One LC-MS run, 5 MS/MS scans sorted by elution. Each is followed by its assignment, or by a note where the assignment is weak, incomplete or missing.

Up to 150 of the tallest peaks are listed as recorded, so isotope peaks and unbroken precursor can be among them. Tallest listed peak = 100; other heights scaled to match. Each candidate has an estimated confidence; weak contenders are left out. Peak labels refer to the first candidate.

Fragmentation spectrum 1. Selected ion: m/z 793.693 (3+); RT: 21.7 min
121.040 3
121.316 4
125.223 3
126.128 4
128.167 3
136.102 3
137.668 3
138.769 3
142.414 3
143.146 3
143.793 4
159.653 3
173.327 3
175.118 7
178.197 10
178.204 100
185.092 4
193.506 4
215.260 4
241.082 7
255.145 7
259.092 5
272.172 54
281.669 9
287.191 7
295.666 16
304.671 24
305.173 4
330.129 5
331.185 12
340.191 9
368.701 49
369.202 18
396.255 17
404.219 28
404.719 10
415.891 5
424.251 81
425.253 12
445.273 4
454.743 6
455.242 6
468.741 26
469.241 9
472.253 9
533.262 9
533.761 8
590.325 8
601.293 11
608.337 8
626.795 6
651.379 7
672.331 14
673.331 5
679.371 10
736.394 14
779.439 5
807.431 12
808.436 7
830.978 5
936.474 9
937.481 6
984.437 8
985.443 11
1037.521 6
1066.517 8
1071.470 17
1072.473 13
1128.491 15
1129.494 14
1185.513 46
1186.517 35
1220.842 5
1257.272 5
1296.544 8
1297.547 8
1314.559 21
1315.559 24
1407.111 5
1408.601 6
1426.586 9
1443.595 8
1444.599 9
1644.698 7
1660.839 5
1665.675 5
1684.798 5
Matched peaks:
424.251,b2
272.172,y2
368.701,b6^2
1185.513,y13
1186.517,y13 13C
404.219,b7^2
468.741,b8^2
304.671,b4^2
1315.559,y14 13C
1314.559,y14
369.202,b6^2 13C
396.255,a2
1071.470,y11
295.666,b4-H2O^2
1128.491,y12
1129.494,y12 13C
736.394,b6
672.331,y6
1072.473,y11 13C
331.185,b5-H2O^2
425.253,b2 13C
807.431,b7
601.293,y5
679.371,b5
404.719,b7^2 13C
533.262,b9^2
472.253,y4
340.191,b5^2
1444.599,y15 13C
469.241,b8^2 13C
936.474,b8
533.761,b9^2 13C
984.437,y10
1296.544,y14-H2O
608.337,b4
1443.595,y15
590.325,b4-H2O
1297.547,y14-H2O 13C
241.082,internal EE-H2O
287.191,b1
255.145,y2-NH3
651.379,a5
175.118,y1
808.436,b7 13C
937.481,b8 13C
673.331,y6 13C
259.092,internal EE
779.439,a7
330.129,internal AEE
126.128,tag reporter
305.173,b4^2 13C
185.092,internal PS
Shortlist:
- [TMT6plex]-GHPSAGAEEEGGSD[Dehydrated]GSAAEAEPR - 75%
- [TMT6plex]-GHPSAGAEEEGGSDGS[Dehydrated]AAEAEPR - 10%
Localization is not certain.

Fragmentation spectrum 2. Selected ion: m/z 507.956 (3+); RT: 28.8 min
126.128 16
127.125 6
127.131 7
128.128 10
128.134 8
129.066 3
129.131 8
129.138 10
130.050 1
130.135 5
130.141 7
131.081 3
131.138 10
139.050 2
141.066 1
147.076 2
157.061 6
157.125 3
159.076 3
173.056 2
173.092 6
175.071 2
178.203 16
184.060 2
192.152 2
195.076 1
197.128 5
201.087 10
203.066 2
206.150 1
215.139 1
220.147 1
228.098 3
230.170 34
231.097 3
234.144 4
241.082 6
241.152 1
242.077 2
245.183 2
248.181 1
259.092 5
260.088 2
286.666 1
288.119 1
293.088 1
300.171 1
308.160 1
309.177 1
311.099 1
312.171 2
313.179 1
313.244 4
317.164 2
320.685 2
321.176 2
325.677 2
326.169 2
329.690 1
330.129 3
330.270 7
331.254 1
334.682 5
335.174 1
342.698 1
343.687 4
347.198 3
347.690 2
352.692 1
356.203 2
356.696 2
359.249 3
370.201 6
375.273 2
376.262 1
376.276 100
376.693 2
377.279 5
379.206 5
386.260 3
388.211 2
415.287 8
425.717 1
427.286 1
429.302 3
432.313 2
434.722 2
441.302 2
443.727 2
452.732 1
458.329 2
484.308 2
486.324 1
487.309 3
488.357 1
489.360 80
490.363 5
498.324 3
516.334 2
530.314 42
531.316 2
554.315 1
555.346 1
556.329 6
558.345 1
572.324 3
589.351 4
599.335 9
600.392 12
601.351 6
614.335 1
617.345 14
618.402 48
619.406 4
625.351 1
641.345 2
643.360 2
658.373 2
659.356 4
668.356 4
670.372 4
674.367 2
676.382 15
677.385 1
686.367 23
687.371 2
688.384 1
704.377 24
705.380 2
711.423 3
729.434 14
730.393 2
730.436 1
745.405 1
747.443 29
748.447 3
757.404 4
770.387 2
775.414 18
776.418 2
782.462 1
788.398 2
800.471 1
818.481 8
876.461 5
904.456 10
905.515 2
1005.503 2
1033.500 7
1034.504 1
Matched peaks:
376.276,y1
489.360,y2
618.402,y3
530.314,b3
230.170,tag ion
747.443,y4
704.377,b5
686.367,b5-H2O
775.414,b6
126.128,tag reporter
676.382,a5
617.345,b4
729.434,y4-H2O
600.392,y3-H2O
904.456,b7
201.087,internal AE
129.138,tag reporter
128.128,tag reporter
131.138,tag reporter
599.335,b4-H2O
129.131,tag reporter
415.287,b2
128.134,tag reporter
818.481,y5
130.141,tag reporter
1033.500,b8
127.131,tag reporter
330.270,a1
127.125,tag reporter
241.082,internal EE-H2O
157.061,internal SS-H2O
173.092,internal AE-CO
259.092,internal EE
130.135,tag reporter
490.363,y2 13C
876.461,a7
377.279,y1 13C
379.206,b6-H2O^2
619.406,y3 13C
757.404,b6-H2O
343.687,b5-H2O^2
589.351,a4
131.081,internal SA-CO
748.447,y4 13C
359.249,y1-NH3
231.097,internal EE-CO
330.129,internal AEE
159.076,internal SA
388.211,b6^2
705.380,b5 13C
175.071,internal SS
245.183,y2^2
260.088,internal GDS
173.056,internal GD
1005.503,a8
242.077,internal GDS-H2O
531.316,b3 13C
443.727,b7-H2O^2
203.066,internal DS
687.371,b5-H2O 13C
905.515,y6
147.076,internal SS-CO
776.418,b6 13C
352.692,b5^2
300.171,b4-H2O^2
800.471,y5-H2O
288.119,internal SAE
677.385,a5 13C
1034.504,b8 13C
730.436,y4-H2O 13C
141.066,internal SA-H2O
309.177,b4^2
452.732,b7^2
Shortlist:
- K[TMT6plex]GDSSAEELK[TMT6plex] - 98%

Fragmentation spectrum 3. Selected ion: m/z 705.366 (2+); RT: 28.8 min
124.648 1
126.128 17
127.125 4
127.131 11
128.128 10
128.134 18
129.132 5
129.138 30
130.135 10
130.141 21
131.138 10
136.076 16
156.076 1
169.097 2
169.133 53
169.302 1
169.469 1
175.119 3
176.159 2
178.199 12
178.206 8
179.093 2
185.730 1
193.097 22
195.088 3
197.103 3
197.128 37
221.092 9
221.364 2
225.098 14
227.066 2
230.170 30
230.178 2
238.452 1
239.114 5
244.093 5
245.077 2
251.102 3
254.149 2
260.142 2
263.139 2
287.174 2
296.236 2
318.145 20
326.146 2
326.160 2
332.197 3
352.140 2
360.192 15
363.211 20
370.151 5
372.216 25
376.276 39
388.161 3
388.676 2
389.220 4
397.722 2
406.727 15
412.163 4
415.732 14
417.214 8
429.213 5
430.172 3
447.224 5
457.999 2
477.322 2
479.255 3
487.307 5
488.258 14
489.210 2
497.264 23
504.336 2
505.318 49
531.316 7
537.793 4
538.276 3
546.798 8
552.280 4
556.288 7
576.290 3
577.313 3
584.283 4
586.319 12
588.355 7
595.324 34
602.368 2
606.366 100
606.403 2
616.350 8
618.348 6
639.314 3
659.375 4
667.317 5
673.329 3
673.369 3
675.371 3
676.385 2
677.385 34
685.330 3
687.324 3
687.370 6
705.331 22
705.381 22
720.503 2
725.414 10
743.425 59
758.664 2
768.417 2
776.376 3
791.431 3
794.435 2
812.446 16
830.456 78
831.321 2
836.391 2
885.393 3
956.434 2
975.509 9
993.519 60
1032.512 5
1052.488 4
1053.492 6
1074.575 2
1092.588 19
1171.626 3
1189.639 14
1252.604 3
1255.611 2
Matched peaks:
606.366,y3
830.456,y5
993.519,y6
743.425,y4
169.133,internal PV-CO
505.318,y2
376.276,y1
197.128,internal PV
595.324,y8^2
230.170,tag ion
129.138,tag reporter
497.264,y6^2
193.097,a2
130.141,tag reporter
318.145,b3
1092.588,y7
128.134,tag reporter
126.128,tag reporter
136.076,imm Y
812.446,y5-H2O
360.192,internal YPV
406.727,y5-H2O^2
1189.639,y8
225.098,internal SH
488.258,y6-H2O^2
415.732,y5^2
586.319,y8-H2O^2
127.131,tag reporter
130.135,tag reporter
725.414,y4-H2O
131.138,tag reporter
128.128,tag reporter
975.509,y6-H2O
221.092,b2
417.214,b4
546.798,y7^2
588.355,y3-H2O
447.224,internal PVYS
370.151,internal YSH-H2O
239.114,internal HT
487.307,y2-H2O
129.132,tag reporter
584.283,internal PVYSH
127.125,tag reporter
389.220,a4
537.793,y7-H2O^2
251.102,internal YS
1171.626,y8-H2O
685.330,internal PVYSHT
388.161,internal YSH
197.103,internal SH-CO
326.146,internal SHT
489.210,internal YSHT
1074.575,y7-H2O
263.139,internal VY
Shortlist:
- GYPVYSHTEK[TMT6plex] - 99%

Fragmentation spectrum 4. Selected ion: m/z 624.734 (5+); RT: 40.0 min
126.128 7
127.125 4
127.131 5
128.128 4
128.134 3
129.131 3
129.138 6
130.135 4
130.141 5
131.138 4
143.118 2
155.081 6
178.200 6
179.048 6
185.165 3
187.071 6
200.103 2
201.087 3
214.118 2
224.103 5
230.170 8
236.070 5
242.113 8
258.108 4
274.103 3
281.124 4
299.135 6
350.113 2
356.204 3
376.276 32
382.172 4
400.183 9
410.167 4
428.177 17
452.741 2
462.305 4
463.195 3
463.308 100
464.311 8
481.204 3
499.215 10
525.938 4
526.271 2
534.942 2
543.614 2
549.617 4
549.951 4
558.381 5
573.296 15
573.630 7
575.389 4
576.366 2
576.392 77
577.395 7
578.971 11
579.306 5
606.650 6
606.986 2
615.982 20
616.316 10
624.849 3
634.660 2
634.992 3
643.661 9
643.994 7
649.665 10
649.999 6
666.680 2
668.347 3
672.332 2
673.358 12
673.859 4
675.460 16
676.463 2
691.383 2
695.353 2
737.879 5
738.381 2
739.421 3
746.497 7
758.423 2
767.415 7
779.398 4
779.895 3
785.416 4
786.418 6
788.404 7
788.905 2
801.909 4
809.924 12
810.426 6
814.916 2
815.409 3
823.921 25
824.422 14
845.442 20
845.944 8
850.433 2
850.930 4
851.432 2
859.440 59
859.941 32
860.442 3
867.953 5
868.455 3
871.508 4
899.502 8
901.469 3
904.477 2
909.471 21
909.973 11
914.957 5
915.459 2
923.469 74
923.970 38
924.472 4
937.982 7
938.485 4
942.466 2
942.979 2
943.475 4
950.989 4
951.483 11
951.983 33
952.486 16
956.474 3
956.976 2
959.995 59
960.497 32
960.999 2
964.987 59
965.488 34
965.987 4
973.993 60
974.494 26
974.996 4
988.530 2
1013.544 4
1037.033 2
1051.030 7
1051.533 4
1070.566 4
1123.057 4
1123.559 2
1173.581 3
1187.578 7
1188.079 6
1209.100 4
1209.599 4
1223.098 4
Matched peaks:
463.308,y2
576.392,y3
923.469,b17^2
973.993,b18^2
859.440,b16^2
964.987,b18-H2O^2
923.970,b17^2 13C
965.488,b18-H2O^2 13C
859.941,b16^2 13C
376.276,y1
974.494,b18^2 13C
823.921,b15^2
615.982,b17^3
428.177,internal PGSGE
675.460,y4
573.296,b16^3
824.422,b15^2 13C
673.358,b12^2
499.215,internal PGSGEA
649.665,b18^3
616.316,b17^3 13C
464.311,y2 13C
242.113,internal PGS
230.170,tag ion
1187.578,b23^2
577.395,y3 13C
573.630,b16^3 13C
1051.030,b20^2
126.128,tag reporter
788.404,b14^2
767.415,b7
746.497,y5
299.135,internal PGSG
187.071,internal GE
1188.079,b23^2 13C
129.138,tag reporter
649.999,b18^3 13C
155.081,internal PG
914.957,b17-NH3^2
224.103,internal PGS-H2O
737.879,b13^2
558.381,y3-H2O
130.141,tag reporter
127.131,tag reporter
549.617,b15^3
525.938,b14^3
1123.057,b22^2
965.987,b18-H2O^2 13C2
850.930,b16-NH3^2
130.135,tag reporter
131.138,tag reporter
974.996,b18^2 13C2
1051.533,b20^2 13C
128.128,tag reporter
924.472,b17^2 13C2
1223.098,b24^2
127.125,tag reporter
549.951,b15^3 13C
779.398,b14-H2O^2
673.859,b12^2 13C
258.108,internal GEA
739.421,a7
779.895,b14-H2O^2 13C
129.131,tag reporter
668.347,b6
815.409,b15-NH3^2
274.103,internal SGE
356.204,b3
860.442,b16^2 13C2
128.134,tag reporter
201.087,internal EA
200.103,b2
452.741,b8^2
1123.559,b22^2 13C
915.459,b17-NH3^2 13C
814.916,b15-H2O^2
850.433,b16-H2O^2
738.381,b13^2 13C
788.905,b14^2 13C
851.432,b16-NH3^2 13C
526.271,b14^3 13C
676.463,y4 13C
904.477,b8
Shortlist:
- AQRPSQVHGLRDETAAQTPGSGEAVLSK[TMT6plex] - 99%

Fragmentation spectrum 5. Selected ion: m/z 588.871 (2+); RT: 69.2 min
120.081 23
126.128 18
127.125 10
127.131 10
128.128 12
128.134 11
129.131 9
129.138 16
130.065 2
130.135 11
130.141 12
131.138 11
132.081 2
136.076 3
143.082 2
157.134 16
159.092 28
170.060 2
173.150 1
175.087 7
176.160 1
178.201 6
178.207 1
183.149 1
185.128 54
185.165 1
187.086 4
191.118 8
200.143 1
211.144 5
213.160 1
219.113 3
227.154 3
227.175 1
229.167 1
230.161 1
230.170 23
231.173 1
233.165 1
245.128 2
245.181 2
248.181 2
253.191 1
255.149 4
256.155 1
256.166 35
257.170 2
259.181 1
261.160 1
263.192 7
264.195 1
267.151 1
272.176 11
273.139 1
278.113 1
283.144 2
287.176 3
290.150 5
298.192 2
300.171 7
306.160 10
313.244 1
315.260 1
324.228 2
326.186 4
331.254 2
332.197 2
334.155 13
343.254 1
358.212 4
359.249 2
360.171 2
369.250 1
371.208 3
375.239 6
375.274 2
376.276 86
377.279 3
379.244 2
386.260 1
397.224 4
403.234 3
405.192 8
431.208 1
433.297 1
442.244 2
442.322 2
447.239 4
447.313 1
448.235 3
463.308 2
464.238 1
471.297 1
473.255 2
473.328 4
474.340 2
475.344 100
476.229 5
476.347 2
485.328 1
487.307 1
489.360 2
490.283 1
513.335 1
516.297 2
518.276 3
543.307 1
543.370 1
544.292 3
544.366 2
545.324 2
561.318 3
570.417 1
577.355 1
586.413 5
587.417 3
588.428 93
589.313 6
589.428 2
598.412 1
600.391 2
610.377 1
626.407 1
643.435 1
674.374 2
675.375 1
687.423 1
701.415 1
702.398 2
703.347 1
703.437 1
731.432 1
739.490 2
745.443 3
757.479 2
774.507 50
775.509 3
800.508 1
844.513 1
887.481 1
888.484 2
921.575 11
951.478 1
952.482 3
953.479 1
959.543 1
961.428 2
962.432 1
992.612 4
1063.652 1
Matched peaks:
475.344,y2
376.276,y1
185.128,b2
774.507,y4
256.166,b3
159.092,imm W
120.081,imm F
230.170,tag ion
126.128,tag reporter
157.134,a2
129.138,tag reporter
334.155,internal FW
130.141,tag reporter
128.128,tag reporter
131.138,tag reporter
130.135,tag reporter
128.134,tag reporter
921.575,y5
272.176,internal WL-CO
127.125,tag reporter
127.131,tag reporter
306.160,internal FW-CO
129.131,tag reporter
191.118,internal AF-CO
405.192,internal AFW
300.171,internal WL
375.239,a4
290.150,internal AAF
476.229,internal AAFW
992.612,y6
447.239,internal FWL
518.276,internal AFWL
219.113,internal AF
403.234,b4
775.509,y4 13C
377.279,y1 13C
476.347,y2 13C
757.479,y4-NH3
702.398,b6
257.170,b3 13C
143.082,internal AA
379.244,y4-NH3^2
359.249,y1-NH3
570.417,y3-H2O
1063.652,y7
185.165,internal LV-CO
213.160,internal LV
231.173,tag ion 13C
Shortlist:
- LAAFWLVK[TMT6plex] - 99%

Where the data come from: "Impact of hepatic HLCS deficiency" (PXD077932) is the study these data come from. Sample from Mus musculus. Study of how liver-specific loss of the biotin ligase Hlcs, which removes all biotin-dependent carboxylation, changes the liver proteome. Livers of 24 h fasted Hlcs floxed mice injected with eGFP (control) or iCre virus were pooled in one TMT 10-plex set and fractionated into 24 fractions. Enzymatic digestion was performed using trypsin. Measured on Orbitrap Fusion Lumos (HCD).